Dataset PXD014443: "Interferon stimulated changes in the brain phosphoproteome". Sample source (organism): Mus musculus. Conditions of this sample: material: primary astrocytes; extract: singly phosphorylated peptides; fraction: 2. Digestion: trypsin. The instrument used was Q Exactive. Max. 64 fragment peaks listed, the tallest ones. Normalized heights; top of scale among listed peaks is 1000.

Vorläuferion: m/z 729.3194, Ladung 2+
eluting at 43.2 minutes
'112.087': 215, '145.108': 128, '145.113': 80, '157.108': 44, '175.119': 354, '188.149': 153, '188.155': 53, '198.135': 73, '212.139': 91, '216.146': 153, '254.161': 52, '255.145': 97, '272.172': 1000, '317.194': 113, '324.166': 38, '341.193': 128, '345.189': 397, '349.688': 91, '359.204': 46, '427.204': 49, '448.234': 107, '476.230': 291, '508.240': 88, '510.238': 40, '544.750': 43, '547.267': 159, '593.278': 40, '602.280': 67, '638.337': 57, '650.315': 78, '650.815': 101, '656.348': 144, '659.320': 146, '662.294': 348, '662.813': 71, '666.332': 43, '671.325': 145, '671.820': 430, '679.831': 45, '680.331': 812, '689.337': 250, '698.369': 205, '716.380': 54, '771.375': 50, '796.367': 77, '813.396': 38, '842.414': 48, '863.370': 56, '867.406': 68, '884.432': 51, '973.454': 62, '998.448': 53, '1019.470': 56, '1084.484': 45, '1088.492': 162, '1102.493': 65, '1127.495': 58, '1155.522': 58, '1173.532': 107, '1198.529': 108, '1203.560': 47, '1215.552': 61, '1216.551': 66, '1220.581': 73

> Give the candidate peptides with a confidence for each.
- (+144.10)-AEMADSNRS(+79.97)PR (very strong, 99%)

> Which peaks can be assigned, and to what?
{"y1": 175.119, "y2": 272.172, "b1": 216.146, "b2": 345.189, "b3": 476.230, "b4": 547.267, "b5": 662.294, "b7": 863.370, "b8": 1019.470, "b8 2+": 510.238, "y1-H2O": 157.108, "y2-H2O": 254.161, "y2-NH3": 255.145, "y3-H3PO4": 341.193, "y6-H3PO4": 698.369, "y6-H3PO4 2+": 349.688, "y7-H3PO4": 813.396, "y8-H3PO4": 884.432, "y9-H3PO4 2+": 508.240, "b9-H3PO4": 1088.492, "b9-H3PO4 2+": 544.750, "b10-H3PO4 2+": 593.278, "a1": 188.149, "a2": 317.194, "a3": 448.234, "precursor-H3PO4 2+": 680.331, "Imm-R-NH3": 112.087, "intact tag": 145.108}

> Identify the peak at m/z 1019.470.
m/z 1019.470 corresponds to b8, i.e. the first 8 residues (AEMADSNR), charge 1+.

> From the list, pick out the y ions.
y1 and y2.